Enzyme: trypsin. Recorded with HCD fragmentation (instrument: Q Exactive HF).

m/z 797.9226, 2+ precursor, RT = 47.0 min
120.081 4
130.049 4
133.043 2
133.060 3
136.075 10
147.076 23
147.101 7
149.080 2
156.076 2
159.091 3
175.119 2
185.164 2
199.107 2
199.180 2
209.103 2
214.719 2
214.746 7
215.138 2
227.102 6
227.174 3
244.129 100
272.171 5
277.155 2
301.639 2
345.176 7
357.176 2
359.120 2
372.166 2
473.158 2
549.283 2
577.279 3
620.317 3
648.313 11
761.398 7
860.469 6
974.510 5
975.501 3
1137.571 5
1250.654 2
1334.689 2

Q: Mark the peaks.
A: y(1)-NH3 = 130.049, imm. Y = 136.075, y(1) = 147.076, internal TP = 199.107, internal HA = 209.103, internal LT = 215.138, y(2)-NH3 = 227.102, y(2) = 244.129, b(2) = 277.155, y(3) = 345.176, internal YHA = 372.166, a(4) = 549.283, b(4) = 577.279, a(5) = 620.317, b(5) = 648.313, b(6) = 761.398, b(7) = 860.469, b(8) = 974.510, b(9) = 1137.571, b(10) = 1250.654

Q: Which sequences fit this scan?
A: IYYHALVNYLTPQ
Certainty: probable